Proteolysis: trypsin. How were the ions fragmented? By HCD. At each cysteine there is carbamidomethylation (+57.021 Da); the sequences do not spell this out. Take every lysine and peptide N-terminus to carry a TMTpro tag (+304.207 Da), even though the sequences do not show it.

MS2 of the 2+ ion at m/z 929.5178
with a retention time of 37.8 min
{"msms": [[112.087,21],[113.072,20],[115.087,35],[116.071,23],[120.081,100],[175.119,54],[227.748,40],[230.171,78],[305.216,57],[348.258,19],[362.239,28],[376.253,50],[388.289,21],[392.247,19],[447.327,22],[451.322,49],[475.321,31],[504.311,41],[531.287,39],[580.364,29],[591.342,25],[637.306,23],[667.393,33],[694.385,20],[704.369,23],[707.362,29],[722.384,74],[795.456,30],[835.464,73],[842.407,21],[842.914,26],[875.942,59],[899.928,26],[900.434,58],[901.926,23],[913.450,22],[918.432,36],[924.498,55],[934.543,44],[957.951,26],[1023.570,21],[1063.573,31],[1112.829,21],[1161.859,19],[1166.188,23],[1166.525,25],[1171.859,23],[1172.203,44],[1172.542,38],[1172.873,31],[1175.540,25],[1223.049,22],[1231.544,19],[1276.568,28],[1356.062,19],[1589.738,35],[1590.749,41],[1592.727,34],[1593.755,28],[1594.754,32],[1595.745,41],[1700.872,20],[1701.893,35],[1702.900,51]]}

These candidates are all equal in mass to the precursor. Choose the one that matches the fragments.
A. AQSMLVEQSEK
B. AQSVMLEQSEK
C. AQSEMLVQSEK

Choose A, AQSMLVEQSEK. Compare the matched b and y ions: 13 for A, 10 for B and 8 for C.

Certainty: 99%
Peaks accounted for:
- 305.216: intact tag
- 348.258: a1
- 376.253: b1
- 451.322: y1
- 504.311: b2
- 580.364: y2
- 591.342: b3
- 667.393: y3
- 694.385: a4
- 704.369: b4-18
- 722.384: b4
- 795.456: y4
- 835.464: b5
- 924.498: y5
- 934.543: b6
- 1023.570: y6
- 1063.573: b7